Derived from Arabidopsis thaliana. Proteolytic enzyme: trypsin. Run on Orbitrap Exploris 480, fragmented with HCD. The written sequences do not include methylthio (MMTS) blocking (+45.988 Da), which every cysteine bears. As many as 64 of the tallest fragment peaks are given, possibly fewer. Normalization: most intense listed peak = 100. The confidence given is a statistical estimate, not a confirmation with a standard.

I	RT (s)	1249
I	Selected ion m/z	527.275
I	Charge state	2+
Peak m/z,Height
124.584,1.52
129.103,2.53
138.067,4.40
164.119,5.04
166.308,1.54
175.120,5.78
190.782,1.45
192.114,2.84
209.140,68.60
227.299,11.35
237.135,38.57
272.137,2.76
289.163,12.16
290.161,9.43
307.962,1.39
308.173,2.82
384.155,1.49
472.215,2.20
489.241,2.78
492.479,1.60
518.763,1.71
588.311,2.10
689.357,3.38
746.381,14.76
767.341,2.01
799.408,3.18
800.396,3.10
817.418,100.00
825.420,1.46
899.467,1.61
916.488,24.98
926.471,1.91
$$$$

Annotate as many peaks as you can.
175.120 → y1 +R
289.163 → y2 +N
489.241 → y4 +AE
588.311 → y5 +V
689.357 → y6 +T
746.381 → y7 +G
817.418 → y8 +A
916.488 → y9 +V
237.135 → b2 +HV
308.173 → b3 +A
272.137 → y2-NH3
472.215 → y4-NH3
799.408 → y8-H2O
800.396 → y8-NH3
899.467 → y9-NH3
290.161 → b3-H2O
209.140 → a2
518.763 → precursor-NH3++

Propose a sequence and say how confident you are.
HVAGTVAENR (confident, 99%)